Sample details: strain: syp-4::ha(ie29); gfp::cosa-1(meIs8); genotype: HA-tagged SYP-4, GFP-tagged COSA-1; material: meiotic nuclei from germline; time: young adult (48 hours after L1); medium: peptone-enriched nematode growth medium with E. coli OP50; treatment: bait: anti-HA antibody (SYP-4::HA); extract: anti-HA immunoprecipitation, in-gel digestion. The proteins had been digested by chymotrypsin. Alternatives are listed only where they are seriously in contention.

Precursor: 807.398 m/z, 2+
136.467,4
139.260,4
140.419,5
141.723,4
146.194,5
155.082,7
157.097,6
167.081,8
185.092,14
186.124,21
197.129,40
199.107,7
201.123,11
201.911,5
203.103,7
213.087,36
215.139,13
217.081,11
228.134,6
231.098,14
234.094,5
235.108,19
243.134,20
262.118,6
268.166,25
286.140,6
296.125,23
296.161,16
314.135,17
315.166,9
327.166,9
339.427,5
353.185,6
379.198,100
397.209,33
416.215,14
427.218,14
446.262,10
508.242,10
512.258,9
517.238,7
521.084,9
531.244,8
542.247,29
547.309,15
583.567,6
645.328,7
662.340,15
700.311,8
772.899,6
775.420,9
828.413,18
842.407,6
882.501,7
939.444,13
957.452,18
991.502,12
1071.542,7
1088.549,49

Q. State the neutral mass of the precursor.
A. The calculation (m/z − 1.00728) × 2 returns 1612.781 Da.

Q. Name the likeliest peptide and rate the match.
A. (pyro)-QALTEPSELDTGKEL
Probability: 0.99

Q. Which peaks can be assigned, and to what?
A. 446.262 y4, 547.309 y5, 662.340 y6, 775.420 y7, 991.502 y9, 1088.549 y10, 296.161 b3, 397.209 b4, 243.134 y2-H2O, 379.198 b4-H2O, 508.242 b5-H2O, 155.082 a2, 268.166 a3, 296.125 internal-EPS-H2O, 314.135 internal-EPS, 315.166 internal-GKE, 416.215 internal-TGKE, 427.218 internal-PSEL, 542.247 internal-PSELD

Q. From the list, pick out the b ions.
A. b3 and b4.